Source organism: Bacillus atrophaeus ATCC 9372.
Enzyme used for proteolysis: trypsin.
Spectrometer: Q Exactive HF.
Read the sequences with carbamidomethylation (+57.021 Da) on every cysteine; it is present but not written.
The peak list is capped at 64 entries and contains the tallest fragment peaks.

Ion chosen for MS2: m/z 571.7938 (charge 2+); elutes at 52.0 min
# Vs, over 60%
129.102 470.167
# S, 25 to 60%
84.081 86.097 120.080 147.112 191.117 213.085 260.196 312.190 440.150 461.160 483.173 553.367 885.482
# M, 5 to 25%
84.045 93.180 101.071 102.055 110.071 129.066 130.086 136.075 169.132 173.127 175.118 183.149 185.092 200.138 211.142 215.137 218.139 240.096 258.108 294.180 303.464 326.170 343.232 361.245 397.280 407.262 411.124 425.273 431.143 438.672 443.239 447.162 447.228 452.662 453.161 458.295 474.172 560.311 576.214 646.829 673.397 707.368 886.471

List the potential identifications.
#1 EQPDLINASR	99%

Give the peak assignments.
m/z 175.118: y1
m/z 447.228: y4
m/z 560.311: y5
m/z 673.397: y6
m/z 885.482: y8
m/z 443.239: y8^2
m/z 258.108: b2
m/z 240.096: b2-18
m/z 453.161: b4-17
m/z 102.055: a1
m/z 84.045: imm. E-18
m/z 86.097: imm. L/I
m/z 101.071: imm. Q

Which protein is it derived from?
Signal recognition particle protein (ffh, A0ABN3Z955), residues 389 to 398.